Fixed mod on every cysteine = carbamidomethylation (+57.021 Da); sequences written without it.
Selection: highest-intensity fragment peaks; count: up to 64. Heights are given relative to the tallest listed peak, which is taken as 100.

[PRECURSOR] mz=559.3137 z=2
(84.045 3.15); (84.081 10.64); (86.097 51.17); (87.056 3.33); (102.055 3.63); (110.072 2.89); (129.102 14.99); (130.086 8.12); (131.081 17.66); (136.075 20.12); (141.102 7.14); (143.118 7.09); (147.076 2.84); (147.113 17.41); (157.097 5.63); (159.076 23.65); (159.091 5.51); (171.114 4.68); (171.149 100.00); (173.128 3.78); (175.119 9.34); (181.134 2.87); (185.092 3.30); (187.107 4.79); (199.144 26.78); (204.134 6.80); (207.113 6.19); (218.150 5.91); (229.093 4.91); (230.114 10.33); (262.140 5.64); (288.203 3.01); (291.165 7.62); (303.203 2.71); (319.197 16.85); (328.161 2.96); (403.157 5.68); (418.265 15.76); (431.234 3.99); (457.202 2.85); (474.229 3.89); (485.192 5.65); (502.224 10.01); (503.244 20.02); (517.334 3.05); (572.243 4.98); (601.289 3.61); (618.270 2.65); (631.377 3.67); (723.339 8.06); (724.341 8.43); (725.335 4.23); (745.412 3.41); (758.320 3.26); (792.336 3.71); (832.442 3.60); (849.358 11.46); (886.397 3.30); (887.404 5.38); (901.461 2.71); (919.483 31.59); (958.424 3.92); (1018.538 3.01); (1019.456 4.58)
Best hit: VVSSNNVVTAK
Confidence: very high
Modifications: none | Formula: C47H84N14O17 | Calculated mass: 1116.6139 Da | Matched intensity: 46% | Bonds covered: 8 of 10 | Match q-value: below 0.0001 | Organism: Glycine max | Measured neutral mass: 1116.613 Da
Fragment ions:
  147.113 y1
  218.150 y2
  319.197 y3
  418.265 y4
  517.334 y5
  631.377 y6
  745.412 y7
  919.483 y9
  199.144 b2
  601.289 b6
  129.102 y1-18
  130.086 y1-17
  181.134 b2-18
  171.149 a2
  187.107 internal-VS
  229.093 internal-NN
  328.161 internal-NNV
  403.157 internal-SSNN
  84.081 Imm-K-17
  87.056 Imm-N

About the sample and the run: The specimen is from Glycine max. The digestion used trypsin. The mass spectrometer was Q Exactive HF.